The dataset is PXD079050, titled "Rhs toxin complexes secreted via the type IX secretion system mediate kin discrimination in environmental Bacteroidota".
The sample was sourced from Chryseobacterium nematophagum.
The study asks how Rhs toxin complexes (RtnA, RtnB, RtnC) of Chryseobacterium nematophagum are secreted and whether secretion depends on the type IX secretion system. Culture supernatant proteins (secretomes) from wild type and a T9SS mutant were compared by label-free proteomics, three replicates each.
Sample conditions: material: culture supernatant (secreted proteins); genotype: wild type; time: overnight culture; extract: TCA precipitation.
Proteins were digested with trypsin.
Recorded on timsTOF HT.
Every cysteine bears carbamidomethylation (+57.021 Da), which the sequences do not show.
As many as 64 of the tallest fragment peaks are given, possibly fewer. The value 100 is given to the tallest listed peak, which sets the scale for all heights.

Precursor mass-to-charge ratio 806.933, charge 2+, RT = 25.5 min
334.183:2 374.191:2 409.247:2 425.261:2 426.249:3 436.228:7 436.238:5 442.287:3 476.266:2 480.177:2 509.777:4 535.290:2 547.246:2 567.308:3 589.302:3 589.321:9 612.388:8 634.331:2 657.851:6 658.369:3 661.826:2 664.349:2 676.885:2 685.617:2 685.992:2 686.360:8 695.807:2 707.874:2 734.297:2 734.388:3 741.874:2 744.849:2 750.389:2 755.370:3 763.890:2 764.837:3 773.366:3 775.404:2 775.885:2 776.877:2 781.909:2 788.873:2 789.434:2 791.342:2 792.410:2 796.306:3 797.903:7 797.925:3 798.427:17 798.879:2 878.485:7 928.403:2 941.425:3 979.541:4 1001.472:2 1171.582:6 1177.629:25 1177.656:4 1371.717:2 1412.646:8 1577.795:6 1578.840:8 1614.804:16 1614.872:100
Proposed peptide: LQGHPTTHEGLPGIR
Conf.: firm
Chemical formula: C70H113N23O21; Monoisotopic mass: 1611.8481 Da; Explained intensity: 31%; Backbone bonds with an ion: 8 of 14; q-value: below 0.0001; Observed mass: 1611.851 Da; Order not fixed by the main ion series: P5-T6, H8-E9, G10-L11, P12-R15
Annotated peaks:
m/z 436.228: b4
m/z 589.321: y11^2
m/z 612.388: y6
m/z 634.331: b6
m/z 657.851: y12^2
m/z 686.360: y13^2
m/z 741.874: y14-NH3^2
m/z 750.389: y14^2
m/z 797.925: p-H2O^2
m/z 798.427: p-NH3^2
m/z 878.485: y8
m/z 979.541: y9
m/z 1001.472: b9
m/z 1171.582: b11
m/z 1177.629: y11
m/z 1371.717: y13